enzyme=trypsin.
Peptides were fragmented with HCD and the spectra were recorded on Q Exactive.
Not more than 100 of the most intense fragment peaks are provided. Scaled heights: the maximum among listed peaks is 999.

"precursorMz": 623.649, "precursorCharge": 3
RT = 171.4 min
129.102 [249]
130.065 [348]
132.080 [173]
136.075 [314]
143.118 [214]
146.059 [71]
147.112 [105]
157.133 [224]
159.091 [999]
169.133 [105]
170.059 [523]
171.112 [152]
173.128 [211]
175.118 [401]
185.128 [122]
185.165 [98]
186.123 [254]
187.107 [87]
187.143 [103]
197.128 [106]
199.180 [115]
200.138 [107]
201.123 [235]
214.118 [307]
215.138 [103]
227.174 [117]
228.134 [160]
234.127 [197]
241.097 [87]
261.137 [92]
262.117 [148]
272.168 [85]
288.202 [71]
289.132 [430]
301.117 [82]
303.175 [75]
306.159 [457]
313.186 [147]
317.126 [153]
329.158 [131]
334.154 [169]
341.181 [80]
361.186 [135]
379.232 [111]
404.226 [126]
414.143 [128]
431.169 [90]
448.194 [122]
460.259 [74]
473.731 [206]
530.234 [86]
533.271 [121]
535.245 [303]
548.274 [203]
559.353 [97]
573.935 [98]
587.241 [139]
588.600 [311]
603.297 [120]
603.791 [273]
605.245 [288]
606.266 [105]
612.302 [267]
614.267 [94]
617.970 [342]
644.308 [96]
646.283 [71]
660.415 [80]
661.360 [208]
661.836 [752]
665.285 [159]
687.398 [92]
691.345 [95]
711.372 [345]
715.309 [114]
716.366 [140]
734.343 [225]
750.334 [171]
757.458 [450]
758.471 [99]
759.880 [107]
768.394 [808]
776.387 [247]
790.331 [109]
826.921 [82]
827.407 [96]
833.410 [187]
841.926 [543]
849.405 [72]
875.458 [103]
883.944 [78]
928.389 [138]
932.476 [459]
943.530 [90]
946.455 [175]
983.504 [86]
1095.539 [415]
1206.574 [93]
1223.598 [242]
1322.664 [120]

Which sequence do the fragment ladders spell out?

The precursor m/z of 623.649 at charge 3+ translates to a neutral mass of 1867.925 Da.

From the C-terminus, the y series, with water plus one proton (19.018) as its origin:
y1 175.118: +156.100 = R
y2 303.175: +128.057 = Q
y3 404.226: +101.051 = T
y4 533.271: +129.045 = E
y5 661.360: +128.089 = K
y6 776.387: +115.027 = D
y7 875.458: +99.071 = V
y8 932.476: +57.018 = G
y9 1095.539: +163.063 = Y
y10 1223.598: +128.059 = Q
y11 1322.664: +99.066 = V
Intact peptide (MH+) less the final y ion: 546.27 = an open gap

b fragments, read from the N-terminus, starting with one proton (1.007):
b2 334.154: +333.147 = tentatively F + W, order unknown
b3 448.194: +114.040 = N

The complement of y 1322.664 lies 99.08 from b 448.194: V

So far the sequence reads {333.147}NVVQYGVDKETQR, with masses in place of the unread parts.

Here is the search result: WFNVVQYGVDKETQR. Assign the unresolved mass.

The gap of 333.147 is WF, calculated 333.148.
Its calculated mass is 1867.922 Da, and the precursor gives 1867.925.

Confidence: 99%
Ions assigned: {"y1": 175.12, "y2": 303.18, "y3": 404.23, "y4": 533.27, "y5": 661.36, "y6": 776.39, "y7": 875.46, "y8": 932.48, "y9": 1095.54, "y9++": 548.27, "y10": 1223.60, "y10++": 612.30, "y11": 1322.66, "y11++": 661.84, "y12++": 711.37, "y13++": 768.39, "y14++": 841.93, "b2": 334.15, "b3": 448.19, "y10-NH3": 1206.57, "y10-H2O++": 603.30, "y10-NH3++": 603.79, "y13-NH3++": 759.88, "y14-NH3++": 833.41, "b3-NH3": 431.17, "b4-NH3": 530.23, "a2": 306.16, "precursor-NH3+++": 617.97, "int NV-CO": 186.12, "int VQ-CO": 200.14, "int NV": 214.12, "int VQ": 228.13, "int FN": 262.12, "int NVV": 313.19, "int FNV": 361.19, "Imm-Y": 136.08, "Imm-W": 159.09}